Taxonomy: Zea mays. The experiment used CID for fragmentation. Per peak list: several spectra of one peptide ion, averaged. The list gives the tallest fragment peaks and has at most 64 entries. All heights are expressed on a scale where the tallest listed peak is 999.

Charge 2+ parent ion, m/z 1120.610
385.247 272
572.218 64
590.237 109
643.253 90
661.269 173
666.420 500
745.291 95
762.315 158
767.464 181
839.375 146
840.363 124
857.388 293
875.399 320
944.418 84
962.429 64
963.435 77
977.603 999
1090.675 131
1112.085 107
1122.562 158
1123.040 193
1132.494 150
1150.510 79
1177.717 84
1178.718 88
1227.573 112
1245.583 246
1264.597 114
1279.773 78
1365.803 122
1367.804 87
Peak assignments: 977.603 [y9], 666.420 [y6], 875.399 [b9], 857.388 [b9-H2O], 385.247 [y3], 1245.583 [b13-H2O], 767.464 [y7], 661.269 [b7], 762.315 [b8], 1132.494 [b12-H2O], 1090.675 [y10], 1365.803 [y13], 590.237 [b6], 1112.085 [p-NH3++], 745.291 [b8-NH3], 643.253 [b7-H2O], 1178.718 [y11 isotope], 944.418 [b10-H2O], 1177.717 [y11], 1150.510 [b12], 963.435 [b10 isotope], 572.218 [b6-H2O], 962.429 [b10]
ID: ENTSSAATISTSIPITPAIPIR, firm
Elemental formula: C97H166N26O34; Monoisotopic mass: 2239.2060 Da; Cleavages seen: 11 of 21